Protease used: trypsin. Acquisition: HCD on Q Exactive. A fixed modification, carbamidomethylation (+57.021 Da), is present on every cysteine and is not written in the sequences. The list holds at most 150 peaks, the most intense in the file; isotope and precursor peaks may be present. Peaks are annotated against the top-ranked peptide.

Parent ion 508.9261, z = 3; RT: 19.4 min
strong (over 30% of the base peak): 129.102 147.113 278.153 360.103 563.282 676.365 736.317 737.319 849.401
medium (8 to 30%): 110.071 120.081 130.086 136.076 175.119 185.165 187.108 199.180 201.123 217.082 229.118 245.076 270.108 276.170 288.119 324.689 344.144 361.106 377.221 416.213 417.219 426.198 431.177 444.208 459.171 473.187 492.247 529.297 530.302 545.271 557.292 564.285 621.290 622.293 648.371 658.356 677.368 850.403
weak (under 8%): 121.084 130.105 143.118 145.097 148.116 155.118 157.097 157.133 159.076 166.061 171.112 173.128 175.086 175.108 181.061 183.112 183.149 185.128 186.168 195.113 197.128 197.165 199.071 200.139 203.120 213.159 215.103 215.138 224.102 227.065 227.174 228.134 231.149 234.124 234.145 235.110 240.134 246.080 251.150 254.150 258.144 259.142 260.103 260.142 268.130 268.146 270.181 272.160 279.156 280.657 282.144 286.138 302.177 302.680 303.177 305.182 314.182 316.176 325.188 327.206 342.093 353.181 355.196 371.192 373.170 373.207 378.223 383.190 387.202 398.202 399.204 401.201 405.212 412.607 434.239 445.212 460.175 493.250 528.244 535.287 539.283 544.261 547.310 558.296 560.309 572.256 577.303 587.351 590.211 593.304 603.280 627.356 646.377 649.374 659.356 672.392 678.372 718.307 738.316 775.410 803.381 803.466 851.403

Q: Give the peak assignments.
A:
ion	m/z
imm(F)	120.081
imm(F) 13C	121.084
y(1)-H2O	129.102
y(1)-NH3	130.086
y(1)-H2O 13C	130.105
y(1)	147.113
y(1) 13C	148.116
int. AI-CO	157.133
int. SA	159.076
int. AI	185.128
int. DV-CO	187.108
int. ES-H2O	199.071
int. II-CO	199.180
int. ID-CO	201.123
int. DV	215.103
int. ES	217.082
int. DE-H2O	227.065
int. II	227.174
int. ID	229.118
int. KE-H2O	240.134
int. DE	245.076
int. DE 13C	246.080
int. SAI-H2O	254.150
int. KE	258.144
b(2)-NH3	259.142
y(2)-H2O	260.142
int. ESA-H2O	270.108
int. SAI	272.160
b(2)	276.170
y(2)	278.153
y(2) 13C	279.156
b(5) 2+	282.144
int. ESA	288.119
int. DED-H2O	342.093
int. EDV	344.144
int. DED	360.103
int. DED 13C	361.106
y(3)	377.221
y(3) 13C	378.223
b(3)-H2O	387.202
int. ESAI	401.201
b(3)	405.212
int. KESA	416.213
int. DEDV	459.171
int. DEDV 13C	460.175
int. IDED	473.187
b(4)	492.247
b(4) 13C	493.250
a(5)	535.287
b(5)-H2O	545.271
b(5)	563.282
b(5) 13C	564.285
y(5)-H2O	603.280
y(5)	621.290
y(5) 13C	622.293
a(6)	648.371
a(6) 13C	649.374
b(6)-H2O	658.356
b(6)-H2O 13C	659.356
b(6)	676.365
b(6) 13C	677.368
b(6) 13C2	678.372
y(6)-H2O	718.307
y(6)	736.317
y(6) 13C	737.319
y(6) 13C2	738.316
y(7)	849.401
y(7) 13C	850.403
y(7) 13C2	851.403

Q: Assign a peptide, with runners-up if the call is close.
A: FKESAIIDEDVMK
P(correct): 99%

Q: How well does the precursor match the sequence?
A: The computed m/z is 508.9253; the error is therefore +1.5 ppm.

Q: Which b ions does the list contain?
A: b2, b3, b4, b5 and b6.

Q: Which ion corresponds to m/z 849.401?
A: The peak at m/z 849.401 is the ion y(7), which here means the last 7 residues (IDEDVMK), charge 1+.

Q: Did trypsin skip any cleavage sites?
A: 1; cleavage was missed after K2.